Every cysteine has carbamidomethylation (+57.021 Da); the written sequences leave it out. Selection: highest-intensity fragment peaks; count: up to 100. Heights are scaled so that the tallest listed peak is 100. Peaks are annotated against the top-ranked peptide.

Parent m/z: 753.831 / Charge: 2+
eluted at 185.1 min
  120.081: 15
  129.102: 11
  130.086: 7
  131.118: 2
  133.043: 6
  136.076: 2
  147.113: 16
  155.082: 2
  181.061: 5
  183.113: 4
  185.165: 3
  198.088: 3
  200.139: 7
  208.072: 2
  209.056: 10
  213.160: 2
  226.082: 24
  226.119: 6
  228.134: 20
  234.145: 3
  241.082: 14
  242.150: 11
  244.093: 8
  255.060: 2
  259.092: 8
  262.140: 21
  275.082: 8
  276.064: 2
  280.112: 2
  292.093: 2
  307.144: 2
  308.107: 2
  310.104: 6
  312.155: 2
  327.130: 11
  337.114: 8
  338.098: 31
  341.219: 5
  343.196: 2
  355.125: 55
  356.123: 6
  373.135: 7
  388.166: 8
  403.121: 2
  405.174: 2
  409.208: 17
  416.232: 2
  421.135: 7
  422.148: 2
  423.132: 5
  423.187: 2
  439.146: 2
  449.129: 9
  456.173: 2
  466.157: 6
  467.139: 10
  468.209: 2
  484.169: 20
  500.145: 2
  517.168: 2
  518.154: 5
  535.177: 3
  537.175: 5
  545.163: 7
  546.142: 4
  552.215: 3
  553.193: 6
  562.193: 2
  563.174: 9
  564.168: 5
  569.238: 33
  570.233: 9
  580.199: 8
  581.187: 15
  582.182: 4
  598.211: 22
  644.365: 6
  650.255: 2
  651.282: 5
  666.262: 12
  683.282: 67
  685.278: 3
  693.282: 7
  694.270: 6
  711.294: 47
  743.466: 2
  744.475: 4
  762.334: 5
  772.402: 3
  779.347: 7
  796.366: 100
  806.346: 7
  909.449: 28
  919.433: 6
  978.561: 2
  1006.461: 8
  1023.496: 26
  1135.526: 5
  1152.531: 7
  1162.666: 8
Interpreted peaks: 147.11 -> y1; 262.14 -> y2; 409.21 -> y3; 569.24 -> y4; 683.28 -> y5; 796.37 -> y6; 909.45 -> y7; 1023.50 -> y8; 1152.53 -> y9; 226.08 -> b2; 355.13 -> b3; 484.17 -> b4; 598.21 -> b5; 711.29 -> b6; 129.10 -> y1-H2O; 130.09 -> y1-NH3; 552.22 -> y4-NH3; 779.35 -> y6-NH3; 1006.46 -> y8-NH3; 208.07 -> b2-H2O; 209.06 -> b2-NH3; 337.11 -> b3-H2O; 338.10 -> b3-NH3; 466.16 -> b4-H2O; 467.14 -> b4-NH3; 580.20 -> b5-H2O; 581.19 -> b5-NH3; 693.28 -> b6-H2O; 694.27 -> b6-NH3; 198.09 -> a2; 327.13 -> a3; 456.17 -> a4; 200.14 -> internal NI-CO; 228.13 -> internal NI; 241.08 -> internal EE-H2O; 244.09 -> internal NE; 259.09 -> internal EE; 275.08 -> internal NC; 280.11 -> internal CF-CO; 308.11 -> internal CF; 341.22 -> internal NIL; 373.14 -> internal NEE; 388.17 -> internal LNC; 422.15 -> internal NCF; 423.13 -> internal CFD; 537.18 -> internal NCFD; 120.08 -> immonium F; 133.04 -> immonium C(cam)
Candidates:
* (pyro)-QNEENILNCFDK - secure
PTMs: cyclisation to pyroglutamate on the N-terminus; Elemental formula: C63H95N17O24S; Theoretical neutral mass: 1505.6457 Da; Share of listed intensity explained: 78%; Bonds covered: 10 of 11; Protein: Pre-mRNA-processing factor 39 (PRPF39, Q86UA1); Protein's organism: Homo sapiens; Observed mass: 1505.647 Da

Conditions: The sample was taken from Homo sapiens. Sample details: strain: HEK293T; material: cells; method: Q Exactive, data-dependent MS/MS. Digested with trypsin. Fragmentation technique: HCD.